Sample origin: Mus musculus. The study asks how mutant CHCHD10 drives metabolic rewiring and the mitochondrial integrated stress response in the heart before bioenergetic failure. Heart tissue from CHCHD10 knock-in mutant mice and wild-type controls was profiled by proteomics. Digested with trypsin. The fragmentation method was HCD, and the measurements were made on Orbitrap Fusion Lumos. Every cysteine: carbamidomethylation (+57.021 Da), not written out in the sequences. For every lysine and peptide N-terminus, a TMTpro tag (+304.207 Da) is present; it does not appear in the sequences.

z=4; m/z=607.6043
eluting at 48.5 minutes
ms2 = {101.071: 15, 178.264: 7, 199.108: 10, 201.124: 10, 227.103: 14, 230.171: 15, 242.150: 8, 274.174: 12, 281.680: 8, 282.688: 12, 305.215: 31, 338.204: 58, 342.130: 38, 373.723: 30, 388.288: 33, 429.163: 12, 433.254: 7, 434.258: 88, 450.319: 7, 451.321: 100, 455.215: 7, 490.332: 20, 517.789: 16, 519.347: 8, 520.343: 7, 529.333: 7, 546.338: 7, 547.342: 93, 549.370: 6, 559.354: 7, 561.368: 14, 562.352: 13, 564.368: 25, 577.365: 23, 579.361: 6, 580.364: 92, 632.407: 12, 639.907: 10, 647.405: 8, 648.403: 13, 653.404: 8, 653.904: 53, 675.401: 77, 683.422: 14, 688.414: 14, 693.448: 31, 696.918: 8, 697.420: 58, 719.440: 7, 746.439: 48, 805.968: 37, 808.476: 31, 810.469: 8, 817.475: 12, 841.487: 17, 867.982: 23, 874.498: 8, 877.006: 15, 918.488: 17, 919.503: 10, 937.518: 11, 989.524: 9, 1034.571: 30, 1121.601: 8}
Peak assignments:
y1+ 451.32
y2+ 580.36
y3+ 693.45
y4+ 808.48
y5+ 937.52
y6+ 1034.57
y6++ 517.79
y7+ 1121.60
y9++ 805.97
y10++ 841.49
y11++ 877.01
b1+ 434.26
b2+ 547.34
b3+ 675.40
b4+ 746.44
b5+ 817.48
b6+ 874.50
b7++ 653.90
b8++ 697.42
b10++ 810.47
b11++ 867.98
y2-H2O+ 562.35
y2-H2O++ 281.68
y5-H2O+ 919.50
b2-H2O+ 529.33
b8-H2O++ 688.41
a2+ 519.35
a3+ 647.41
PE-CO internal 199.11
PE internal 227.10
LQ internal 242.15
PED internal 342.13
SPED internal 429.16
PEDL internal 455.22
GK internal 490.33
KS internal 520.34
GKS-H2O internal 559.35
AGK internal 561.37
GKS internal 577.37
AAGK internal 632.41
AGKS internal 648.40
imm Q 101.07
whole tag 305.22
Sequences that fit: {"ELQAAGKSPEDLEK": "99%"}
Formula: C88[13C]21H182N20[15N]6O34
Theoretical neutral mass: 2426.3838 Da
Neutral mass: 2426.388 Da
Stretches of unproven order: none